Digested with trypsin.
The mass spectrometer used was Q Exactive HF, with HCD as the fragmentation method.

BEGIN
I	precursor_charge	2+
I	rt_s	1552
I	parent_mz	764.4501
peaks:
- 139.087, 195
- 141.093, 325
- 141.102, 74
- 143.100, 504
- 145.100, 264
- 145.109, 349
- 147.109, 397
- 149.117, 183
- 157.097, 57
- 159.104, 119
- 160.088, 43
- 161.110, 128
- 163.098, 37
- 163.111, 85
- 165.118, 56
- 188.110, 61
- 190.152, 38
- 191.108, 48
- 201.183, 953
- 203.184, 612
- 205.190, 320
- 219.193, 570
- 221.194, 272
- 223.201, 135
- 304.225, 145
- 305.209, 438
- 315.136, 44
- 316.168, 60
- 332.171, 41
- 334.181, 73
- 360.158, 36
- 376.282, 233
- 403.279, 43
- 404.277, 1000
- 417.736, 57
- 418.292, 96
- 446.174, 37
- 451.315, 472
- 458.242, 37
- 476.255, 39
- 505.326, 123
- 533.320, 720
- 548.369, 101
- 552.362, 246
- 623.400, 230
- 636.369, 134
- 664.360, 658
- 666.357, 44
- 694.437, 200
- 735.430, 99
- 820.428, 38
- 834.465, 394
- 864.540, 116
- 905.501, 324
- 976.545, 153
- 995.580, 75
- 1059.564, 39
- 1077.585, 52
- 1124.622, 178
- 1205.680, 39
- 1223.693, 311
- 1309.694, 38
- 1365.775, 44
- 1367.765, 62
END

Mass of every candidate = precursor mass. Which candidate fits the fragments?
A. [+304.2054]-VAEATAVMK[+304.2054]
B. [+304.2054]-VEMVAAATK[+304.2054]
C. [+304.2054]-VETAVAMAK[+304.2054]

B

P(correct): 0.99
Marked peaks:
mz,ion
451.32,y1
552.36,y2
623.40,y3
694.44,y4
864.54,y6
995.58,y7
1124.62,y8
404.28,b1
533.32,b2
664.36,b3
834.47,b5
905.50,b6
976.55,b7
1077.59,b8
376.28,a1
505.33,a2
636.37,a3
360.16,internal-EMV
305.21,intact tag